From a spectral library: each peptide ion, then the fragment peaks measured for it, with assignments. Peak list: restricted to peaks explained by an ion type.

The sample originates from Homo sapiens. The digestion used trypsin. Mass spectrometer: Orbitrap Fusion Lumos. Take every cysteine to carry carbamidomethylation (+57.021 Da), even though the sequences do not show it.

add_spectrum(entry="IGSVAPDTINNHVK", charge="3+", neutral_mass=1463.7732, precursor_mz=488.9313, data=[
    (147.113, 13, "y1"),
    (171.113, 25, "b2"),
    (226.119, 61, "int(GSV-H2O)"),
    (240.133, 13, "b3-H2O"),
    (244.129, 39, "int(GSV)"),
    (314.136, 12, "int(PDT)"),
    (315.167, 16, "int(GSVA)"),
    (519.273, 76, "y9++"),
    (554.790, 27, "y10++"),
    (611.327, 38, "y5"),
    (724.410, 13, "y6"),
    (825.461, 20, "y7"),
    (940.484, 26, "y8"),
    (1020.514, 21, "y9-NH3"),
    (1037.539, 100, "y9"),
    (1108.572, 14, "y10")
])
Estimated confidence: high

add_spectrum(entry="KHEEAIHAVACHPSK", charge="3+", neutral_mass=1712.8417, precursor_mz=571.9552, data=[
    (110.071, 58, "imm H"),
    (129.102, 55, "y1-H2O"),
    (234.145, 23, "y2"),
    (266.161, 14, "b2"),
    (267.108, 15, "int(HE)"),
    (331.197, 98, "y3"),
    (414.704, 17, "b7-NH3++"),
    (423.216, 58, "b7++"),
    (458.736, 56, "b8++"),
    (467.188, 15, "int(HEEA)"),
    (468.255, 15, "y4"),
    (503.748, 35, "y9++"),
    (508.268, 15, "b9++"),
    (529.256, 78, "y14+++"),
    (529.590, 100, "y14+++ isotope"),
    (566.283, 29, "precursor-NH3+++"),
    (628.288, 24, "y5"),
    (692.332, 19, "b12++"),
    (699.325, 49, "y6"),
    (708.369, 33, "b6"),
    (724.849, 37, "y13++"),
    (725.353, 46, "y13++ isotope"),
    (793.379, 54, "y14++"),
    (793.883, 59, "y14++ isotope"),
    (798.392, 50, "y7"),
    (869.429, 66, "y8"),
    (1006.488, 17, "y9")
])
Estimated confidence: high